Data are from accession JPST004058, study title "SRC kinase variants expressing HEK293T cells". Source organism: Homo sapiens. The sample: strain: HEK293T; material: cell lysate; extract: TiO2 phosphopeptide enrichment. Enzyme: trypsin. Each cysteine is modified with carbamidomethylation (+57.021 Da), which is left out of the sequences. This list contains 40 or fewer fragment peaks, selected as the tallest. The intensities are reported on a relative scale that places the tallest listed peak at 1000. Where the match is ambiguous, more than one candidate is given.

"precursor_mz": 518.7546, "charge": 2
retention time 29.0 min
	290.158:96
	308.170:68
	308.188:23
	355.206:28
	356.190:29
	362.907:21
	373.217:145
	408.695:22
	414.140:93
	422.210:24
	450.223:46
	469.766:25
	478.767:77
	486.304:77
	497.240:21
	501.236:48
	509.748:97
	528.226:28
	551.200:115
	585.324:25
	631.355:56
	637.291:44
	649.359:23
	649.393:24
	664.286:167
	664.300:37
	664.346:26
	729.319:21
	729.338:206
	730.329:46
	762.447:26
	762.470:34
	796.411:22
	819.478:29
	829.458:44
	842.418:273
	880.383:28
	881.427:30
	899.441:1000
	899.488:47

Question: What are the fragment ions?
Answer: y3+ +PTR (373.22); y4+ +L (486.30); y5+ +Y[+79.9663] (729.34); y6+ +L (842.42); y7+ +G (899.44); y7++ (450.22); b3+ +HGL (308.17); b4+ +Y[+79.9663] (551.20); b5+ +L (664.29); y3-H2O+ (355.21); y3-NH3+ (356.19); y7-H2O+ (881.43); b3-H2O+ (290.16); precursor-H3PO4++ (469.77); precursor-H2O++ (509.75); int GLY[+79.9663] (414.14)

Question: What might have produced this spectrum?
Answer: HGLY[+79.9663]LPTR (0.99)

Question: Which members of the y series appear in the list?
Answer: y3, y4, y5, y6 and y7.

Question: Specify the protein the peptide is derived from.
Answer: Fatty acid synthase (FASN, P49327), residues 1044 to 1051.

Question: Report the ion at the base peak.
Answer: m/z 899.441 is due to y7+, that is, the last 7 residues (GLYLPTR), charge 1+.

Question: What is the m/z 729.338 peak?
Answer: The peak at m/z 729.338 comes from y5+, that is, the last 5 residues (YLPTR), charge 1+.